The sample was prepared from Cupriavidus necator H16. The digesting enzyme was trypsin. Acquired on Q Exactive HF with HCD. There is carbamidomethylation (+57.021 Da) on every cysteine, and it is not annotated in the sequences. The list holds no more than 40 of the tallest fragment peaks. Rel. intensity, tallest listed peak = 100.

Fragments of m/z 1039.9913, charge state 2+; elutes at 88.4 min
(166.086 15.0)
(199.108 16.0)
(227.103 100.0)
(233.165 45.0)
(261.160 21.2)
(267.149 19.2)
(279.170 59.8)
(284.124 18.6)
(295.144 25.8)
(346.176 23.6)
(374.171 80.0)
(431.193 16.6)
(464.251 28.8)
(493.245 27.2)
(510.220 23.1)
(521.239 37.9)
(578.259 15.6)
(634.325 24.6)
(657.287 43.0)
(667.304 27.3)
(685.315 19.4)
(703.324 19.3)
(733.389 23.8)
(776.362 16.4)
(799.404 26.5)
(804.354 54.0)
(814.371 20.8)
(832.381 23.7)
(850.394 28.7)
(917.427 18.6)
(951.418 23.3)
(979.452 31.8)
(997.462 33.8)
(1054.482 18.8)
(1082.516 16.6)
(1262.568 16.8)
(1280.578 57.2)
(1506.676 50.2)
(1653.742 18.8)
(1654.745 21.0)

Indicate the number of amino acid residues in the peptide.
The peptide is 19 residues long.

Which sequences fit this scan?
STGLGDTAFFGPEPEFFIF 0.99

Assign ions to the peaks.
166.086 -> y1; 261.160 -> y2-H2O; 279.170 -> y2; 284.124 -> internal-GPE; 374.171 -> internal-PEF; 431.193 -> internal-FGPE; 521.239 -> internal-PEFF; 634.325 -> internal-PEFFI; 685.315 -> b8-H2O; 703.324 -> b8; 799.404 -> y6; 832.381 -> b9-H2O; 850.394 -> b9; 979.452 -> b10-H2O; 997.462 -> b10; 1054.482 -> b11; 1082.516 -> y9; 1262.568 -> b13-H2O; 1280.578 -> b13; 1506.676 -> b15; 1653.742 -> b16; 1654.745 -> b16 M+1

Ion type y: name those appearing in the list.
y1, y2, y6 and y9.

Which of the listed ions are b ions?
b8, b9, b10, b11, b13, b15 and b16.